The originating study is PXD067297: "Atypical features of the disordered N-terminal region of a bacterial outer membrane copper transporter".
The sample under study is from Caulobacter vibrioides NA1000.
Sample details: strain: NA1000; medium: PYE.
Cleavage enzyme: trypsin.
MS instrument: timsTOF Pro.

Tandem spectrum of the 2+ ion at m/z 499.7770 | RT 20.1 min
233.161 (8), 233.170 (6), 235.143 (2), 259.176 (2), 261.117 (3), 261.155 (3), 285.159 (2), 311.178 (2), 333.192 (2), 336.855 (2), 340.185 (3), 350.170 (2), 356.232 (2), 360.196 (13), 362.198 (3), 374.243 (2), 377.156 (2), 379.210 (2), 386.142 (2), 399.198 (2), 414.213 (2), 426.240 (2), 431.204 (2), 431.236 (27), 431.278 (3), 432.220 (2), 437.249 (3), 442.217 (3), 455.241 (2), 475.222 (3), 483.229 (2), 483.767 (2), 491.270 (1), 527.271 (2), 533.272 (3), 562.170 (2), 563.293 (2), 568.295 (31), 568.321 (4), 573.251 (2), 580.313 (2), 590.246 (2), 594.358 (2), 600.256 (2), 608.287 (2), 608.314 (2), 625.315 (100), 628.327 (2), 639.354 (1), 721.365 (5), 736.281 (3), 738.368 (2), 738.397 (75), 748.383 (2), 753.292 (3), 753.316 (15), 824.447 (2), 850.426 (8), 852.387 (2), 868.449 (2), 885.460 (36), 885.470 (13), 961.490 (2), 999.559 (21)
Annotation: {"a2": 233.161, "b2": 261.155, "b6-H2O(2+)": 311.178, "b3-H2O": 356.232, "y4": 360.196, "b3": 374.243, "internal IGHA": 379.210, "y5-NH3": 414.213, "y5": 431.236, "internal FIGH": 455.241, "precursor-NH3(2+)": 491.270, "y6": 568.295, "b5": 568.321, "y7-NH3": 608.287, "y7": 625.315, "b6": 639.354, "y8-NH3": 721.365, "y8": 738.397, "b9": 824.447, "y9-NH3": 868.449, "y9": 885.470}
Plausible peptides: {"IFIGHAGGAR": 0.99}
Mods: none | Molecular formula: C45H71N15O11 | Calculated monoisotopic mass: 997.5457 Da | Error: -6.3 ppm | Explained intensity: 64% | Protein: Histidinol-phosphatase (CCNA_02335, A0A0H3CA67) | Residues: 139-148 | Protein's organism: Caulobacter vibrioides | Termini: one end was not made by the enzyme